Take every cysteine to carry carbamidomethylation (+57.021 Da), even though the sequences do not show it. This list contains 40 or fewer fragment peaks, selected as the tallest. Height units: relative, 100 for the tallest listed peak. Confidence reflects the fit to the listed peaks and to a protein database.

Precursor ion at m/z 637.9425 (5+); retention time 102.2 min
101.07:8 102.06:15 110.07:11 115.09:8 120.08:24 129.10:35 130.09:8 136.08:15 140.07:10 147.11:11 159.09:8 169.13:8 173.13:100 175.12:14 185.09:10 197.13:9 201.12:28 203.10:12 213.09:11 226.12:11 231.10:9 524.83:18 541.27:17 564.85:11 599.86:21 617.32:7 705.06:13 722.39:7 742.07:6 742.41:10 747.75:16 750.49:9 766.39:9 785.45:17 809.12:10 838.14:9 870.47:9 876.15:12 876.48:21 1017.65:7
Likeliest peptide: SLETENSALQLQVTEREEVRGRELTGLK
Assignment confidence: fairly high, 90%
Modified residues: none
Elemental formula: C133H229N41O49
Theoretical neutral mass: 3184.6688 Da
Bond coverage: 9 of 27
Protein: Lamin-B1 (LMNB1, P20700)
Position in protein: 52-79
Fragment assignments:
y1 147.11
y10^2 564.85
y18^3 705.06
y19^3 747.75
y20^3 785.45
y21^3 809.12
y22^3 838.14
y23^3 876.15
b2 201.12
y1-H2O 129.10
y1-NH3 130.09
a2 173.13
imm. Q 101.07
imm. E 102.06
y23^3 13C 876.48
Likely interfering peptide: RSPEAPQPVIAMEEPAVPAPLPKK, 4+, precursor 638.85. Ions: b5 541.27, y7 750.49, b7 766.39, y10 1017.65

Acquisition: Sample species: Homo sapiens. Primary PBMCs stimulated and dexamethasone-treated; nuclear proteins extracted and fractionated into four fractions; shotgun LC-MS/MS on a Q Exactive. The sample: material: peripheral blood mononuclear cells; treatment: inflammatory stimulation plus dexamethasone; extract: nuclear proteins; method: Q Exactive LC-MS/MS. The protease here was trypsin. Tandem mass spectra were obtained by HCD.